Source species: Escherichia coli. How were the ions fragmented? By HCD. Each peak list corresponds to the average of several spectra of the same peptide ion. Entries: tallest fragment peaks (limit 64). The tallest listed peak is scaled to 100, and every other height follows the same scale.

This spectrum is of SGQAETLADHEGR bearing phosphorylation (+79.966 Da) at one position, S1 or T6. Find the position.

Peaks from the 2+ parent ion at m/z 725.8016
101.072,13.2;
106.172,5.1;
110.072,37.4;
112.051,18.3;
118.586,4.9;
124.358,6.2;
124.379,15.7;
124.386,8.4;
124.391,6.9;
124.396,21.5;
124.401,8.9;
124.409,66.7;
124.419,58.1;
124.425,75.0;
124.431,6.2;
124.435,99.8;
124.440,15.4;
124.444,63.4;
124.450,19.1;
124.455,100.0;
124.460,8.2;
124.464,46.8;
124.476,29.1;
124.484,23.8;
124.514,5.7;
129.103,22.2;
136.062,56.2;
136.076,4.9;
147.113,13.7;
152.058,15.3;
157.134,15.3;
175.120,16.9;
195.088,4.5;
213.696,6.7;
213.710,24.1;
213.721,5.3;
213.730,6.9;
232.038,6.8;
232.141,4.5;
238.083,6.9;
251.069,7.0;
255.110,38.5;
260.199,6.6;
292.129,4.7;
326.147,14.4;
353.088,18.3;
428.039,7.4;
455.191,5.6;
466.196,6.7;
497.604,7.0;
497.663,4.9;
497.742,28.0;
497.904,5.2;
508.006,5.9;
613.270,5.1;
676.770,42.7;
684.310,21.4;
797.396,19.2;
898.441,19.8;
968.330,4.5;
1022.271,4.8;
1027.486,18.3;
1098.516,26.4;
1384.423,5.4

The modification is located at S1, i.e. S[Phospho]GQAETLADHEGR. The signal assigned to b3 at 353.088, y8 at 898.441 and y10 at 1098.516 is compatible with S1 and not with T6.

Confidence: 99%
Explained peaks: y1 +R 175.120 | y2 +G 232.141 | y5 +DHE 613.270 | y6 +A 684.310 | y7 +L 797.396 | y8 +T 898.441 | y9 +E 1027.486 | y10 +A 1098.516 | b3 +S[Phospho]GQ 353.088 | b3-H3PO4 255.110 | b4-H3PO4 326.147 | b5-H3PO4 455.191 | immonium Q 101.072 | immonium H 110.072